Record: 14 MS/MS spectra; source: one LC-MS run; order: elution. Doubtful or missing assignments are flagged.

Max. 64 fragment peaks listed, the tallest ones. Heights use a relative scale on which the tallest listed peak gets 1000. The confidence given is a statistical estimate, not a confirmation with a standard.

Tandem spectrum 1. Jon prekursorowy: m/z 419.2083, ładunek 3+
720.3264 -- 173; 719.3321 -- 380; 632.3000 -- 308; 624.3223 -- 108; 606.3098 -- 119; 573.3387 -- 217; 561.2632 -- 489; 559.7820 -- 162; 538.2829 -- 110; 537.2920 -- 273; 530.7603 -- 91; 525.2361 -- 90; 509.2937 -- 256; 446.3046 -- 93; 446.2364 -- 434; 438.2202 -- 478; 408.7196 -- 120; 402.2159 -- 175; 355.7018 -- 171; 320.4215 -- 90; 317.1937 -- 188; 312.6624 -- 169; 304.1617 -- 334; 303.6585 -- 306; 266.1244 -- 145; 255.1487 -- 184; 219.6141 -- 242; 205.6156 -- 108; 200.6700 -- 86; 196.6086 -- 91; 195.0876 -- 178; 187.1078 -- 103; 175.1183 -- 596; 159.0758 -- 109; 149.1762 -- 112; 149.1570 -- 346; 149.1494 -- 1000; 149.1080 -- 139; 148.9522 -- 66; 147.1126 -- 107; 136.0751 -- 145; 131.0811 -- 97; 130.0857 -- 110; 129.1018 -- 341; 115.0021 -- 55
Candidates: {"RHGSVSADEAAR": 0.99}
Mods: none
Error: -2.7 ppm
Explained peaks: 175.1183 -> y1, 561.2632 -> y5, 438.2202 -> b4, 446.2364 -> y4, 719.3321 -> y7, 632.3000 -> y6, 303.6585 -> b6-H2O^2, 537.2920 -> b5, 509.2937 -> a5, 219.6141 -> b4^2, 317.1937 -> y3, 195.0876 -> int. HG, 312.6624 -> b6^2, 606.3098 -> b6-H2O, 159.0758 -> int. SA, 624.3223 -> b6, 187.1078 -> int. SV, 131.0811 -> int. SA-CO

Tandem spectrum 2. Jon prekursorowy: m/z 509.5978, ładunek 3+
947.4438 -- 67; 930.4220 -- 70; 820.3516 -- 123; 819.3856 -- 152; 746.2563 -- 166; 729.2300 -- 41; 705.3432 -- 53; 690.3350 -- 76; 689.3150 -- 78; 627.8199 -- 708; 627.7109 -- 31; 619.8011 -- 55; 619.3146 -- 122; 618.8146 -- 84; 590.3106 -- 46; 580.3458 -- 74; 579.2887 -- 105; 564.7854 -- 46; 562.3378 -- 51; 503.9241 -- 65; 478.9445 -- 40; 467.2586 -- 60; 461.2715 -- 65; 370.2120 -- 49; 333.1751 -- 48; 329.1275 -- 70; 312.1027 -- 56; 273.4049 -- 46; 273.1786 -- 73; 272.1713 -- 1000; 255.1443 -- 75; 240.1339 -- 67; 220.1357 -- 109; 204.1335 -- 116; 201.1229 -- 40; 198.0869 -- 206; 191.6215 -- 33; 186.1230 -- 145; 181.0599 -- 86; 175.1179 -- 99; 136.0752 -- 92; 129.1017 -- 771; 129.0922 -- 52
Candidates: {"SGKPPLQNN(+0.98)EKEGK": 0.95}
Mods: deamidation on N9
Error: -1.4 ppm
Explained peaks: 129.1017 -> y1-H2O, 627.8199 -> y11^2, 819.3856 -> y7, 186.1230 -> y2-H2O, 619.3146 -> y11-NH3^2, 204.1335 -> y2, 579.2887 -> y10^2, 618.8146 -> y11-H2O^2, 255.1443 -> b3-H2O, 580.3458 -> b6, 930.4220 -> y8-NH3, 947.4438 -> y8, 503.9241 -> parent-NH3^3, 461.2715 -> y4, 467.2586 -> b5, 705.3432 -> y6, 562.3378 -> b6-H2O, 370.2120 -> b4, 333.1751 -> y3, 590.3106 -> y5

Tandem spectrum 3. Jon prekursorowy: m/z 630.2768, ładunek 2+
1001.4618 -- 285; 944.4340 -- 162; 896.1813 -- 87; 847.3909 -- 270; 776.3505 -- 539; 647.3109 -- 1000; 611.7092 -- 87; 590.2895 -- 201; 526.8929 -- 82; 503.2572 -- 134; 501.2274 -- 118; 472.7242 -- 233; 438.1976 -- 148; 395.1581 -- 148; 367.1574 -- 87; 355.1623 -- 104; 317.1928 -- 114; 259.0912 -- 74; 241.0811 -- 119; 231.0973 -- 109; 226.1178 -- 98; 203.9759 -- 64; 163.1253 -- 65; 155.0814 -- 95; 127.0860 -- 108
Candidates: {"EEGPAEGSGEAAR": 0.99}
Mods: none
Error: -2.8 ppm
Explained peaks: 647.3109 -> y7, 776.3505 -> y8, 1001.4618 -> y11, 847.3909 -> y9, 472.7242 -> y10^2, 590.2895 -> y6, 944.4340 -> y10, 395.1581 -> b4-H2O, 503.2572 -> y5, 241.0811 -> b2-H2O, 501.2274 -> y11^2, 317.1928 -> y3, 231.0973 -> a2, 127.0860 -> int. GP-CO, 355.1623 -> int. EGPA, 226.1178 -> int. GPA, 155.0814 -> int. GP, 259.0912 -> b2

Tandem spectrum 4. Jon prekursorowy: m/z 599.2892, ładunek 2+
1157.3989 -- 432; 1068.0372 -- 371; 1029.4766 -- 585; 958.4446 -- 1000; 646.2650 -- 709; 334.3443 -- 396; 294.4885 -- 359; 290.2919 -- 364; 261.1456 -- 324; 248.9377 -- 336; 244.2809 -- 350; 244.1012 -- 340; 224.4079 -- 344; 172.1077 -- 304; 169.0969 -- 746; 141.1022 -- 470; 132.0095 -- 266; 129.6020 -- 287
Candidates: {"APAPSKPGESQE": 0.75}
Explained peaks: 958.4446 -> y9, 169.0969 -> b2, 646.2650 -> y6, 1029.4766 -> y10, 141.1022 -> a2

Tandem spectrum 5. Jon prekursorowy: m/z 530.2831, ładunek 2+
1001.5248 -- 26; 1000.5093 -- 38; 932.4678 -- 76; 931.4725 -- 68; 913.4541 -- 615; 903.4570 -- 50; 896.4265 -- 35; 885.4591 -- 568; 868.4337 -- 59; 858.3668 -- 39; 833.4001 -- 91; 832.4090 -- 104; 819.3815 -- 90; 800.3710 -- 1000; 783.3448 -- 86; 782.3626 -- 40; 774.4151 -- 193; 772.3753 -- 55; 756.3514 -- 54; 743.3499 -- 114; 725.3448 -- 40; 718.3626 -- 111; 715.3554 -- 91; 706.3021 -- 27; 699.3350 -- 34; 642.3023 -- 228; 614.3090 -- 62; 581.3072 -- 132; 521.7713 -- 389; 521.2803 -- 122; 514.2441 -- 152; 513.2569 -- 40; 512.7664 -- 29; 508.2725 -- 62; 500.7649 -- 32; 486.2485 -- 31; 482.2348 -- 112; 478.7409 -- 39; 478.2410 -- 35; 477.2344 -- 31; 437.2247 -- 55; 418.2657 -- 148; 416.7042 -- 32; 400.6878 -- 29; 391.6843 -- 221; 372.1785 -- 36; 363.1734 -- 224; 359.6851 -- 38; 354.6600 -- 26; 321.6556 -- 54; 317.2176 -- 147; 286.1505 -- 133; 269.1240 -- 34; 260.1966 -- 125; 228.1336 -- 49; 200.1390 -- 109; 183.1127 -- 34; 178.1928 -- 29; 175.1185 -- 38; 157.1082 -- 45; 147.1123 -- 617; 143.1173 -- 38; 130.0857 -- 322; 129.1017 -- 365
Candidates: {"REPMQTGIK": 0.99}
Mods: none
Error: -2.5 ppm
Explained peaks: 800.3710 -> b7, 147.1123 -> y1, 913.4541 -> b8, 885.4591 -> a8, 521.7713 -> parent-NH3^2, 129.1017 -> y1-H2O, 130.0857 -> y1-NH3, 642.3023 -> b5, 363.1734 -> b6-H2O^2, 391.6843 -> b7-H2O^2, 774.4151 -> y7, 514.2441 -> b4, 418.2657 -> y4, 317.2176 -> y3, 286.1505 -> b2, 260.1966 -> y2, 521.2803 -> parent-H2O^2, 743.3499 -> b6, 715.3554 -> a6, 783.3448 -> b7-NH3, 614.3090 -> a5, 772.3753 -> a7, 321.6556 -> b5^2, 903.4570 -> y8, 725.3448 -> b6-H2O, 782.3626 -> b7-H2O, 372.1785 -> b6^2, 896.4265 -> b8-NH3, 269.1240 -> b2-NH3, 486.2485 -> a4, 400.6878 -> b7^2

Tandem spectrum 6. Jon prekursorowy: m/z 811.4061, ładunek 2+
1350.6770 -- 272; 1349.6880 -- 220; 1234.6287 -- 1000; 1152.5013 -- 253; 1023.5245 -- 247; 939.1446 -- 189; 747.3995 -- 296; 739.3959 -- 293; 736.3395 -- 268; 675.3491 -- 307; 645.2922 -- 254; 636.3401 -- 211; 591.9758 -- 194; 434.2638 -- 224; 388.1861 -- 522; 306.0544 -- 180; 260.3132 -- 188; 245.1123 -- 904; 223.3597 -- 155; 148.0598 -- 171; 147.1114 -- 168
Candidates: {"SGKDPNHFRPAGLPE": 0.90}
Mods: none
Error: -2.0 ppm
Explained peaks: 1234.6287 -> y11, 245.1123 -> y2, 388.1861 -> b4, 739.3959 -> y7, 736.3395 -> b7, 1023.5245 -> y9, 148.0598 -> y1

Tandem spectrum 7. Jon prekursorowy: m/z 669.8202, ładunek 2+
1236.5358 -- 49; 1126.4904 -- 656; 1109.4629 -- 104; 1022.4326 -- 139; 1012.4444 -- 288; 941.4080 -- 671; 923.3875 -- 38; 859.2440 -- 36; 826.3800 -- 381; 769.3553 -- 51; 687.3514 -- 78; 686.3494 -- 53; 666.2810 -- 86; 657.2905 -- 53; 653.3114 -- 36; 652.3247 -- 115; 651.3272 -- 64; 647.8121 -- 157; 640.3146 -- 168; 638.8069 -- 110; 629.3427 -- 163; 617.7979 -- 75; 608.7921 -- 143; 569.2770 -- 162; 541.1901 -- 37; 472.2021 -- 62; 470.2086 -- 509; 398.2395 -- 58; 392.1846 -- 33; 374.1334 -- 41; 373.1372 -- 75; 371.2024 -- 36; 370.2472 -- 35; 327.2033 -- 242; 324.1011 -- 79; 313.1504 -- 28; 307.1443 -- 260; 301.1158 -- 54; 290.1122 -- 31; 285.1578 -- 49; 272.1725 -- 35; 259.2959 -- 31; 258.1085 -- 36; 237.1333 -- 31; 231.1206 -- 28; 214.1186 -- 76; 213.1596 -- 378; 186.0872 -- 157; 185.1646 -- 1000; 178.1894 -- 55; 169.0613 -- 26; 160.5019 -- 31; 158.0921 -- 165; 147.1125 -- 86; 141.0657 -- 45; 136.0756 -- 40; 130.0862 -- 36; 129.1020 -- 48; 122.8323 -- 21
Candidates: {"LVNAN(+0.98)GEAVYC(+57.02)K": 0.99}
Mods: deamidation on N5 and carbamidomethylation on C11
Error: -2.0 ppm
Explained peaks: 185.1646 -> a2, 941.4080 -> y8, 1126.4904 -> y10, 470.2086 -> y3, 826.3800 -> y7, 213.1596 -> b2, 1012.4444 -> y9, 307.1443 -> y2, 327.2033 -> b3, 640.3146 -> y5, 158.0921 -> int. NA-CO, 569.2770 -> y4, 186.0872 -> int. NA, 1109.4629 -> y10-NH3, 147.1125 -> y1, 324.1011 -> int. YC(+57.02), 214.1186 -> int. VN, 373.1372 -> int. AN(+0.98)GE, 398.2395 -> b4, 301.1158 -> int. NAN(+0.98), 769.3553 -> y6, 285.1578 -> int. VNA, 129.1020 -> y1-H2O, 136.0756 -> immonium Y, 923.3875 -> y8-H2O, 258.1085 -> int. GEA, 130.0862 -> y1-NH3, 370.2472 -> a4

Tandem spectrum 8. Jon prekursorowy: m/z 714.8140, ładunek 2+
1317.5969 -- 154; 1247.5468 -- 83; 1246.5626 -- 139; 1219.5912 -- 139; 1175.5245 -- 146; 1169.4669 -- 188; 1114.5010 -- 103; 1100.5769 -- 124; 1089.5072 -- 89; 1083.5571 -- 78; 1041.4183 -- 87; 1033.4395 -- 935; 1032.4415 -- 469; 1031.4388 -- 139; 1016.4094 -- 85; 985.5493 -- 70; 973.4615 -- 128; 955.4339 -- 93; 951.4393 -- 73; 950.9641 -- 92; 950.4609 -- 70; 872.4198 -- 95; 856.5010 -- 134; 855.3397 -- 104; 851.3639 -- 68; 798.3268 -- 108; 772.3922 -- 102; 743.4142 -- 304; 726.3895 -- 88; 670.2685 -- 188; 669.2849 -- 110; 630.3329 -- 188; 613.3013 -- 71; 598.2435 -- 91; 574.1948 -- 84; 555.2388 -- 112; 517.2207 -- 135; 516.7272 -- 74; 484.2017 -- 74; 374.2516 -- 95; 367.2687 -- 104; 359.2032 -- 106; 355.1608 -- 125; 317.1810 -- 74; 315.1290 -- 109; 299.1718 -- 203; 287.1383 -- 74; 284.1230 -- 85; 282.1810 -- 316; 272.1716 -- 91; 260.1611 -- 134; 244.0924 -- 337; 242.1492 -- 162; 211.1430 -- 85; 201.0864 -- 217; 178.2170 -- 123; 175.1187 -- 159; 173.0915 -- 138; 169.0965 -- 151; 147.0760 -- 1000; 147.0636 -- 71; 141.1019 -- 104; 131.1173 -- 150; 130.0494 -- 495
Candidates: {"AGDAPGEAEADGAGLQ": 0.99}
Mods: none
Error: -2.1 ppm
Explained peaks: 147.0760 -> y1, 130.0494 -> y1-NH3, 244.0924 -> b3, 299.1718 -> y3-H2O, 1169.4669 -> b14, 242.1492 -> y2-H2O, 260.1611 -> y2, 355.1608 -> int. APGE, 555.2388 -> int. PGEAEA, 669.2849 -> b8, 315.1290 -> b4, 798.3268 -> b9, 1114.5010 -> y12, 598.2435 -> b7, 1041.4183 -> b12, 284.1230 -> int. DAP, 484.2017 -> int. PGEAE, 317.1810 -> y3

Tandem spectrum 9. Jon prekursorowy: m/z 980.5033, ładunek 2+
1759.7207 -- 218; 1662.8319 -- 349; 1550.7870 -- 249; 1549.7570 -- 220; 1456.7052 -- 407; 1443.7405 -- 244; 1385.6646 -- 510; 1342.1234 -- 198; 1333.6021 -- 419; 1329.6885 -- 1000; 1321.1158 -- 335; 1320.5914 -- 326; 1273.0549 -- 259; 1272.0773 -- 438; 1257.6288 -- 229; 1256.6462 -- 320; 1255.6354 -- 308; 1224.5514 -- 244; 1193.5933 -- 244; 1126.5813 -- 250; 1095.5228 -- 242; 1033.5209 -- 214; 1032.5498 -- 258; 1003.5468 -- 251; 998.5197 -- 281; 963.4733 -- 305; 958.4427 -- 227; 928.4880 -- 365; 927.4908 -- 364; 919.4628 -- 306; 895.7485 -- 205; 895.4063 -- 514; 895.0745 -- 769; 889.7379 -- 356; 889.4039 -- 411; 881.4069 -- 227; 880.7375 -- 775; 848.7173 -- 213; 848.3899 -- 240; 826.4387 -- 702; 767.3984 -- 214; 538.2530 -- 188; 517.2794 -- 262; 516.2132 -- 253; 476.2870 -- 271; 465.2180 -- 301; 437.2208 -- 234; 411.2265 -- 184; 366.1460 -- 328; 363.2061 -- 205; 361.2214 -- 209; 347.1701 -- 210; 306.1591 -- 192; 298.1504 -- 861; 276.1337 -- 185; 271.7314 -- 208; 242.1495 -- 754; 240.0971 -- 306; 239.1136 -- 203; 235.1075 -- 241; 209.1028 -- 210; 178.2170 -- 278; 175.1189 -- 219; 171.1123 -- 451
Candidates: {"AVAFQNPQTHVIENLHAA": 0.85}
Mods: none
Error: -2.1 ppm
Explained peaks: 1329.6885 -> y12, 298.1504 -> y3, 242.1495 -> b3, 171.1123 -> b2, 1662.8319 -> b15, 517.2794 -> b5, 1003.5468 -> y9, 1193.5933 -> b11, 1443.7405 -> y13, 1549.7570 -> b14, 767.3984 -> y7, 347.1701 -> int. AFQ

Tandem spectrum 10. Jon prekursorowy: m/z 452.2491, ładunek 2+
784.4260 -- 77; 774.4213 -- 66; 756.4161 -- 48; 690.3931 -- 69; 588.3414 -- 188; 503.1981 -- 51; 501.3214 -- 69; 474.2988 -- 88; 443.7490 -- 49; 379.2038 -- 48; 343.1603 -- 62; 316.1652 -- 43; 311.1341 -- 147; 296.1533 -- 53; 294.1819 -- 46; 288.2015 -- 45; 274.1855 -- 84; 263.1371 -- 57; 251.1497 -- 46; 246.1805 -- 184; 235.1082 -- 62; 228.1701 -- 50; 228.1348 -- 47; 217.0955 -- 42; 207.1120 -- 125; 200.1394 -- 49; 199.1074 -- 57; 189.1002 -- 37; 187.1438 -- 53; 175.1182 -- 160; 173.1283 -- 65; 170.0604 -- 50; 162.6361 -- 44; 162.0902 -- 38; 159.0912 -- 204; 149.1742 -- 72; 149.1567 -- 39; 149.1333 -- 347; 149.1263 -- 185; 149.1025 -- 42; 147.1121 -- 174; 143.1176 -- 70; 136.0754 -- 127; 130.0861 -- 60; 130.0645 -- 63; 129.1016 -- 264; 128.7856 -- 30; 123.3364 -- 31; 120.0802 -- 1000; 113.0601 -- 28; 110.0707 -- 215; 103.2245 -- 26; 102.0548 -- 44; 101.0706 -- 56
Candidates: {"FS(-18.01)VNLDVK": 0.50, "FSVNLD(-18.01)VK": 0.30}
Explained peaks (first sequence): 120.0802 -> immonium F, 129.1016 -> y1-H2O, 588.3414 -> y5, 246.1805 -> y2, 147.1121 -> y1, 474.2988 -> y4, 343.1603 -> int. NLD, 130.0861 -> y1-NH3, 228.1701 -> y2-H2O, 756.4161 -> y7, 316.1652 -> b3, 217.0955 -> b2, 189.1002 -> a2

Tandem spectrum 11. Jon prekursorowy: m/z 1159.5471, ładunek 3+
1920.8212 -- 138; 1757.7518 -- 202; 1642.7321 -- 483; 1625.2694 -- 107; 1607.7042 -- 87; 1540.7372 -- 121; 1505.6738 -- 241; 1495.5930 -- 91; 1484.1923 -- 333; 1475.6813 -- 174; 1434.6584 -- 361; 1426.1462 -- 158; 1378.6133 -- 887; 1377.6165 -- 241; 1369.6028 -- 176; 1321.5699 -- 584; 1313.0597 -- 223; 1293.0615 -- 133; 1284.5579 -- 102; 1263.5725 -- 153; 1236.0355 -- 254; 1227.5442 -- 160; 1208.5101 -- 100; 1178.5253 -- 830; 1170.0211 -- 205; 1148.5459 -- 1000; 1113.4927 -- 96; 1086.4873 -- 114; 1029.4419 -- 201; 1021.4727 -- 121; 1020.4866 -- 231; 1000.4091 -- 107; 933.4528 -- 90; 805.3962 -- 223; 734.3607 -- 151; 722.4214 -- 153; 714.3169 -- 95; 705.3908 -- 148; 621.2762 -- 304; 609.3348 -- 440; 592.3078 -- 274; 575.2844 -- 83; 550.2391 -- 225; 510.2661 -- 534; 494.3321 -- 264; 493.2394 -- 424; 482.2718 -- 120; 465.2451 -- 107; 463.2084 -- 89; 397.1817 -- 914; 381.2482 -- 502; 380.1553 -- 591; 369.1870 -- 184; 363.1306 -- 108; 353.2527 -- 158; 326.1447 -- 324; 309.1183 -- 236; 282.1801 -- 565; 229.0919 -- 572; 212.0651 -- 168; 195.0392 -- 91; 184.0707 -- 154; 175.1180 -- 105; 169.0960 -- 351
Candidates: {"NNPAIVIIGNN(+0.98)GQIHYDHQNDGASQALASC(+57.02)QR": 0.98}
Mods: deamidation on N11 and carbamidomethylation on C30
Error: -2.7 ppm
Explained peaks: 1148.5459 -> y11, 397.1817 -> b4, 1178.5253 -> y21^2, 380.1553 -> b4-NH3, 1321.5699 -> y24^2, 229.0919 -> b2, 282.1801 -> int. PAI, 510.2661 -> b5, 381.2482 -> int. PAIV, 1642.7321 -> y15, 609.3348 -> b6, 493.2394 -> b5-NH3, 1434.6584 -> y26^2, 169.0960 -> int. PA, 1484.1923 -> y27^2, 326.1447 -> b3, 621.2762 -> y5, 592.3078 -> b6-NH3, 494.3321 -> int. PAIVI, 1236.0355 -> y22^2, 1505.6738 -> y14, 1377.6165 -> y13, 309.1183 -> b3-NH3, 1020.4866 -> y9, 550.2391 -> y4, 805.3962 -> y7, 1313.0597 -> y24-NH3^2, 1170.0211 -> y21-NH3^2, 1757.7518 -> y16, 1029.4419 -> y18^2, 369.1870 -> a4, 1369.6028 -> y25-NH3^2, 1475.6813 -> y27-NH3^2, 212.0651 -> b2-NH3, 1426.1462 -> y26-NH3^2, 722.4214 -> b7, 1263.5725 -> y12, 734.3607 -> y6, 705.3908 -> b7-NH3, 1920.8212 -> y17, 1293.0615 -> y23^2, 1540.7372 -> y28^2, 482.2718 -> a5, 175.1180 -> y1, 1284.5579 -> y23-NH3^2, 933.4528 -> y8, 463.2084 -> y3

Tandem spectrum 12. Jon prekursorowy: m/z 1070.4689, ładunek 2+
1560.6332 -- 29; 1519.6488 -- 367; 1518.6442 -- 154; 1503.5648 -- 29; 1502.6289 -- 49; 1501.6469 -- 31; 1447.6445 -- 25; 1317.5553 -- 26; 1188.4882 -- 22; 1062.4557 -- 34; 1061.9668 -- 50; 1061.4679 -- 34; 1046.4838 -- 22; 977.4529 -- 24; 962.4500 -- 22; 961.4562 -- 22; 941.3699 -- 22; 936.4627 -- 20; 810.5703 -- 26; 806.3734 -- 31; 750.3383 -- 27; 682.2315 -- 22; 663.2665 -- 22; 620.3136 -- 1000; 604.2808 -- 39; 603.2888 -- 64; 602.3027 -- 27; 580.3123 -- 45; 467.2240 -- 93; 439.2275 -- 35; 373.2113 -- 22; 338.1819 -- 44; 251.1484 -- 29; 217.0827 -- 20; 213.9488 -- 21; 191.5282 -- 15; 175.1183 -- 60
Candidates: {"SELHIENLNMEADPGQYR plus an aluminium ion in place of three protons (+23.958 Da), site not determined": 0.90}
Explained peaks: 620.3136 -> y5, 467.2240 -> b4, 603.2888 -> y5-NH3, 175.1183 -> y1, 1061.9668 -> parent-NH3^2, 1502.6289 -> b13-H2O, 580.3123 -> b5, 338.1819 -> y2, 439.2275 -> a4, 1061.4679 -> parent-H2O^2, 806.3734 -> y7, 251.1484 -> int. LH, 1560.6332 -> y13, 1317.5553 -> y11, 962.4500 -> y16^2, 941.3699 -> y8-H2O, 936.4627 -> b8, 217.0827 -> b2

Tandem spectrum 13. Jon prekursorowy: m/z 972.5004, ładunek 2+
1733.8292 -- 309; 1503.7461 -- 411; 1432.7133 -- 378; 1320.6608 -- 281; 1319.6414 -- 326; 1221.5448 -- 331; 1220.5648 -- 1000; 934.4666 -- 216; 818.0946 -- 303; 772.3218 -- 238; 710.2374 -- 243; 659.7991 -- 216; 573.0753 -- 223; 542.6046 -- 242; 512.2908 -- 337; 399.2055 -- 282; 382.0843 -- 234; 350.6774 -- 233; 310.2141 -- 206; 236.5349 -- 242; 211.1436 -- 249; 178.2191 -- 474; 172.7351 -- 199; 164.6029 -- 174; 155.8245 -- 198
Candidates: {"IPVMALVGNDAGW(+15.99)TQISR": 0.35}
Explained peaks: 1220.5648 -> y11, 1503.7461 -> y14, 1432.7133 -> y13, 512.2908 -> b5, 1319.6414 -> y12, 399.2055 -> int. PVMA, 211.1436 -> b2, 934.4666 -> y8, 310.2141 -> b3

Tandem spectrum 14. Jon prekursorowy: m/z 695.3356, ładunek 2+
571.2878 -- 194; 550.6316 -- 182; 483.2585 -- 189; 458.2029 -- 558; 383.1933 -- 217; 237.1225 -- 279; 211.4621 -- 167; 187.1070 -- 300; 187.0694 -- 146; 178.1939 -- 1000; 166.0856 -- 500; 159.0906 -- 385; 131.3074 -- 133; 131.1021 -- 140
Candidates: {"DVWGIEGPIDAAF": 0.90}
Mods: none
Error: -3.3 ppm
Explained peaks: 458.2029 -> b4, 166.0856 -> y1, 159.0906 -> immonium W, 187.1070 -> a2, 237.1225 -> y2, 383.1933 -> int. GPID, 571.2878 -> b5, 187.0694 -> int. EG

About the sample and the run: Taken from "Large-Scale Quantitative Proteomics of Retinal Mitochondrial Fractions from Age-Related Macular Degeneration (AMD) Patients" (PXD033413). Species of origin: Homo sapiens. The sample: material: retinal pigment epithelium, organelle-enriched fraction; clinical group: early AMD (Minnesota Grading System stage 2). enzyme=trypsin. Source instrument: Orbitrap Fusion Lumos.